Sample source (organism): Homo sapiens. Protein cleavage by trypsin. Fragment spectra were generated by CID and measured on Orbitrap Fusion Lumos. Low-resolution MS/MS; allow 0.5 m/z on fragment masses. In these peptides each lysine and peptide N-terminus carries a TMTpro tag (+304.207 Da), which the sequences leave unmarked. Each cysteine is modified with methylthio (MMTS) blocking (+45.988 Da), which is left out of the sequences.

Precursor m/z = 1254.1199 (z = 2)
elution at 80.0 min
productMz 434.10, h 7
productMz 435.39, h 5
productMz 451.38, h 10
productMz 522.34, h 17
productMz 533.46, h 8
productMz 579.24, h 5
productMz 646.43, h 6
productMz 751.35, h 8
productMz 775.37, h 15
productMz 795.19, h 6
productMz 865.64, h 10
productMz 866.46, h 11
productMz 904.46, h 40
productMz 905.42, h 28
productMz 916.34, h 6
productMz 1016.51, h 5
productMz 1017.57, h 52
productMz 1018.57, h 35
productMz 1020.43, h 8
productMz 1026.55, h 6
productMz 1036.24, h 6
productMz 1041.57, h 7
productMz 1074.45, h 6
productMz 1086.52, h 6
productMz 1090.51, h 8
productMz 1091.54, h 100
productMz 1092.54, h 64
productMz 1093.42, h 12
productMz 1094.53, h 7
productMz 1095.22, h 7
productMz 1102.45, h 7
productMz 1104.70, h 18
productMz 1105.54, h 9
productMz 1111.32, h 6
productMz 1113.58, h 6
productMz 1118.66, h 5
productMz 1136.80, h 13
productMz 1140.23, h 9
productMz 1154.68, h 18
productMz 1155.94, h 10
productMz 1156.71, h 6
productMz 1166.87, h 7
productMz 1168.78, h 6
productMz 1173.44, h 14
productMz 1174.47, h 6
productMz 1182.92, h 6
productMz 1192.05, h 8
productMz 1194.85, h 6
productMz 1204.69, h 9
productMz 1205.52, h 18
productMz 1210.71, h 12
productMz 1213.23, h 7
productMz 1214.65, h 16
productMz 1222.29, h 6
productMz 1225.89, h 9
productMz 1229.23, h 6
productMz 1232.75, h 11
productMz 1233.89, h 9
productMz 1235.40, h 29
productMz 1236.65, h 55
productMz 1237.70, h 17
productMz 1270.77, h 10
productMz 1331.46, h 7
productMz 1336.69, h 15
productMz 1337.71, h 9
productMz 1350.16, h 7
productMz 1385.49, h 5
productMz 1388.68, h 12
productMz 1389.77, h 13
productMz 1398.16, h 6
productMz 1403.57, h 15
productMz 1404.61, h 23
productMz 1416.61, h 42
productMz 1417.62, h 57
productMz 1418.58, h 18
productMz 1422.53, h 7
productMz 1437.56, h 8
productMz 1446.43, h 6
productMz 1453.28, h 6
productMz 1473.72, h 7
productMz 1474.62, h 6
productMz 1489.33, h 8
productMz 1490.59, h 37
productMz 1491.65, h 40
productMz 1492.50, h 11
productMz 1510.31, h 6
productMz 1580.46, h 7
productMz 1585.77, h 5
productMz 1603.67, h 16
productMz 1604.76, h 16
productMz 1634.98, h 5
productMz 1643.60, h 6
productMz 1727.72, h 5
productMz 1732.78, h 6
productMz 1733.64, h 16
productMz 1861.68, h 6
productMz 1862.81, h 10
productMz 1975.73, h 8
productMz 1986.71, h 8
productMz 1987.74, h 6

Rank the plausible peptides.
EVLEEISCYPENNDAK 99%

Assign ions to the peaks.
451.38 → y1 +K
522.34 → y2 +A
751.35 → y4 +ND
1091.54 → y7 +PEN
1403.57 → y9 +CY
1490.59 → y10 +S
1603.67 → y11 +I
1732.78 → y12 +E
1861.68 → y13 +E
434.10 → b1 +E
646.43 → b3 +VL
775.37 → b4 +E
904.46 → b5 +E
1017.57 → b6 +I
1104.70 → b7 +S
1416.61 → b9 +CY
1074.45 → y7-17
1385.49 → y9-18
1585.77 → y11-18
1086.52 → b7-18
1388.68 → a9
905.42 → b5+i
1018.57 → b6+i
1092.54 → y7+i
1105.54 → b7+i
1491.65 → y10+i
1604.76 → y11+i